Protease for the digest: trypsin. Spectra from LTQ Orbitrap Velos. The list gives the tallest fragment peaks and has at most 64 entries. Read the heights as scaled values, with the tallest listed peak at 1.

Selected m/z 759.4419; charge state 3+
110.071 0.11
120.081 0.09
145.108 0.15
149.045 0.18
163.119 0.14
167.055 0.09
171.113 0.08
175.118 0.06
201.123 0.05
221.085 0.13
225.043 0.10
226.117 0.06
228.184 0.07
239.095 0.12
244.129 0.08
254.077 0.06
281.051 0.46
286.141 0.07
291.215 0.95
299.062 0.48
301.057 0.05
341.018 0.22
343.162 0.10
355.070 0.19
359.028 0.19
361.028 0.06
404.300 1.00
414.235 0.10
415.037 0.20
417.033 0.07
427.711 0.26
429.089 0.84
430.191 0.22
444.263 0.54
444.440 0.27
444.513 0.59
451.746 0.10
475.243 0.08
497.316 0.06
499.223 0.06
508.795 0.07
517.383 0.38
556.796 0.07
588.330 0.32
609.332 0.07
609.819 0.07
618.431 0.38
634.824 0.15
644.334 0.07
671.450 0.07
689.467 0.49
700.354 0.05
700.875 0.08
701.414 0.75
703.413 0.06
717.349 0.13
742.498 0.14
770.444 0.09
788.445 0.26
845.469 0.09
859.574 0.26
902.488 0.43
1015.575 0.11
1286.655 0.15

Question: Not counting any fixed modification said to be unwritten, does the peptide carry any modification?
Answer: Reportable modification: yes; an iTRAQ 4-plex tag on the N-terminus, carbamidomethylation on C3 and an iTRAQ 4-plex tag on K20.

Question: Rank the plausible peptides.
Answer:
#1 [iTRAQ4plex]-IGC[Carbamidomethyl]LLSGGLDSSLVAATLLK[iTRAQ4plex] 99%

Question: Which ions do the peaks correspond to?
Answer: {"intact tag": 145.108, "internal GL": 171.113, "internal LS": 201.123, "internal AAT-H2O": 226.117, "internal AAT": 244.129, "internal GLD": 286.141, "y(1)+": 291.215, "internal GGLD": 343.162, "y(2)+": 404.300, "b(3)+": 475.243, "y(3)+": 517.383, "b(4)+": 588.330, "y(4)+": 618.431, "y(5)+": 689.467, "b(5)+": 701.414, "y(6)-H2O+": 742.498, "b(6)+": 788.445, "b(7)+": 845.469, "y(7)+": 859.574, "b(8)+": 902.488, "b(9)+": 1015.575, "b(12)-H2O+": 1286.655}

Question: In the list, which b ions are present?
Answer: b3, b4, b5, b6, b7, b8 and b9.

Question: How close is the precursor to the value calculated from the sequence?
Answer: Theoretical m/z 759.4428; mass error -1.1 ppm.

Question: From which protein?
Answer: Asparagine synthetase [glutamine-hydrolyzing] (ASNS, P08243), residues 253 to 272.

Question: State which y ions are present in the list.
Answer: y1, y2, y3, y4, y5 and y7.